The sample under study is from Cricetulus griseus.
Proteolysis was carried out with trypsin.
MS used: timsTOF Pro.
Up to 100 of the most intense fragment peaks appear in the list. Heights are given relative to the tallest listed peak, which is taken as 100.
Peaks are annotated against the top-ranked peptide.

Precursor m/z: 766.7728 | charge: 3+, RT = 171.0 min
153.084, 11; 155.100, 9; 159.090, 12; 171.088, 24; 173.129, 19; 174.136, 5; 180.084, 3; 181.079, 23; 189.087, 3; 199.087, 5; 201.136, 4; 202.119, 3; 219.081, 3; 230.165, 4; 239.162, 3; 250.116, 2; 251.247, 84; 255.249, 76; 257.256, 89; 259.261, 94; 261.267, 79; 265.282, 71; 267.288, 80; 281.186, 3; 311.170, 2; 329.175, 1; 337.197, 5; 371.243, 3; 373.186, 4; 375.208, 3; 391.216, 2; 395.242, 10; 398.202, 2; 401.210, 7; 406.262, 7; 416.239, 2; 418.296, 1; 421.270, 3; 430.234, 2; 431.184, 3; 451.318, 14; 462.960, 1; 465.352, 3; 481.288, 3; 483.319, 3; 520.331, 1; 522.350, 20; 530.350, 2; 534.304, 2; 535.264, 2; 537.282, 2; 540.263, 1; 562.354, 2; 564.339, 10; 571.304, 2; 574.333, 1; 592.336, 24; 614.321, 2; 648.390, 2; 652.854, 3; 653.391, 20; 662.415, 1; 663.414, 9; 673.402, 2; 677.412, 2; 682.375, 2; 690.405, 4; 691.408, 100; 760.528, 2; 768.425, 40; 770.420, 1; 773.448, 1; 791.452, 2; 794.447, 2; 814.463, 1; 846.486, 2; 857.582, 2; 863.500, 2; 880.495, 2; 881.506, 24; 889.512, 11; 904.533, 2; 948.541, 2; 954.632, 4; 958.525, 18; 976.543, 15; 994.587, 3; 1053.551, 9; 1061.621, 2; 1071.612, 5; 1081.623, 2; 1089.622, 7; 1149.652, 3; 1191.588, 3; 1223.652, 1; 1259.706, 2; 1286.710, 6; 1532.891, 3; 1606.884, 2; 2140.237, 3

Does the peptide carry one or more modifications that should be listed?
Yes. On the peptide: a TMTpro tag on the N-terminus and a TMTpro tag on K15.

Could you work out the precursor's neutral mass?
2297.297 Da, found by subtracting 1.00728 from the m/z and multiplying the difference by 3.

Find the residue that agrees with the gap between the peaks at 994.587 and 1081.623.
Gap: 87.036 | Match: serine (S) | Residue mass: 87.032

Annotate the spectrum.
451.32: y1 +K[+304.2071]
522.35: y2 +A
653.39: y3 +M
768.43: y4 +D
881.51: y5 +I
994.59: y6 +L
1081.62: y7 +S
406.26: b1 +[+304.2071]-T
592.34: b2 +W
691.41: b3 +V
889.51: b5 +PT
976.54: b6 +S
1089.62: b7 +L
863.50: y5-H2O
574.33: b2-H2O
673.40: b3-H2O
958.53: b6-H2O
1071.61: b7-H2O
1286.71: b9-H2O
564.34: a2
663.41: a3
948.54: a6
1149.65: parent²⁺
159.09: W immonium

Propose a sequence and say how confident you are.
[+304.2071]-TWVPTSLQSLIDMAK[+304.2071]
Assignment confidence: secure, 99%

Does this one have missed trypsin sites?
The peptide contains none.

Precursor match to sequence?
Compared with the calculated m/z (766.7723), the error amounts to +0.7 ppm.

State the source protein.
Tuftelin-interacting protein 11 (Tfip11, G3HTC0), residues 823 to 837.

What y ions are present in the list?
y1, y2, y3, y4, y5, y6 and y7.